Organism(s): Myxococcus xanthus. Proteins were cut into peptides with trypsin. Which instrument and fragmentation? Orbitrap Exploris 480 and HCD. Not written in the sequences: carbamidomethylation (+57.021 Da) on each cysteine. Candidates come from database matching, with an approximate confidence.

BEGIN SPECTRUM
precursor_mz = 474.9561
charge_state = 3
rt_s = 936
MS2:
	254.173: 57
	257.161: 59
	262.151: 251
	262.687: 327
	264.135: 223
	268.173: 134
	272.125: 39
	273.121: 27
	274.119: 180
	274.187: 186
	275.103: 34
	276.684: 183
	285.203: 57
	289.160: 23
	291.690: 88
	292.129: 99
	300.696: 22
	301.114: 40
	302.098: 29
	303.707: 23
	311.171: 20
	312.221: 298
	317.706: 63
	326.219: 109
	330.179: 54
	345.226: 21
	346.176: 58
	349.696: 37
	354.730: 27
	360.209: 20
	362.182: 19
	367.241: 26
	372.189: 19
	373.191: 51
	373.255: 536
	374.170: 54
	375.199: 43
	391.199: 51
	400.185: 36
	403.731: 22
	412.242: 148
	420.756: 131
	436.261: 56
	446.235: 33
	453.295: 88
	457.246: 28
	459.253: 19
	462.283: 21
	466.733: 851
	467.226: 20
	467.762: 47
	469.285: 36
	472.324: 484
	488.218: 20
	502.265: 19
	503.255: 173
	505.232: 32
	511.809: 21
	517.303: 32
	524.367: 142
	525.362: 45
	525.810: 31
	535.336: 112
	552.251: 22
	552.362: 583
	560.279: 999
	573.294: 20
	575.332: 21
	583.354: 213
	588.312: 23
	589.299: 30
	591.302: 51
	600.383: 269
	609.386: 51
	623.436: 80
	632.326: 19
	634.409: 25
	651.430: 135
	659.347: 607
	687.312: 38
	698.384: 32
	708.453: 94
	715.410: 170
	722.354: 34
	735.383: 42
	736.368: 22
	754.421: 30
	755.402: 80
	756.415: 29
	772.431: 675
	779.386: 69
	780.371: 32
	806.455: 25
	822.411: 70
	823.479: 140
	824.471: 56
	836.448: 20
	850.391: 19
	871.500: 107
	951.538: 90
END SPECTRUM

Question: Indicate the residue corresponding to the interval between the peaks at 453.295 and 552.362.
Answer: The distance between the peaks is 99.067, which fits the residue mass of valine (V), 99.068.

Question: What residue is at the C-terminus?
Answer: The residue is arginine (R).

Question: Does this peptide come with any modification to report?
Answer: Modifications to report: none.

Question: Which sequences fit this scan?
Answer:
1. KRPAVVGDQVVVR [high]

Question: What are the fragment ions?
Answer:
y2	274.187
y3	373.255
y4	472.324
y5	600.383
y5^2	300.696
y6	715.410
y7	772.431
y8	871.500
b2	285.203
b4	453.295
b5	552.362
b5^2	276.684
b6	651.430
b6^2	326.219
b7	708.453
b7^2	354.730
b8	823.479
b8^2	412.242
b9	951.538
b10^2	525.810
y2-NH3	257.161
y5-NH3	583.354
y6-NH3	698.384
y6-NH3^2	349.696
y7-H2O	754.421
y7-NH3	755.402
b2-NH3	268.173
b5-NH3	535.336
b6-NH3	634.409
b6-NH3^2	317.706
b8-NH3	806.455
b8-NH3^2	403.731
b9-NH3^2	467.762
a5	524.367
a6	623.436
p-NH3^3	469.285
VGD internal	272.125
GDQ internal	301.114
VGDQ internal	400.185

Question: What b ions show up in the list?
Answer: b2, b4, b5, b6, b7, b8, b9 and b10.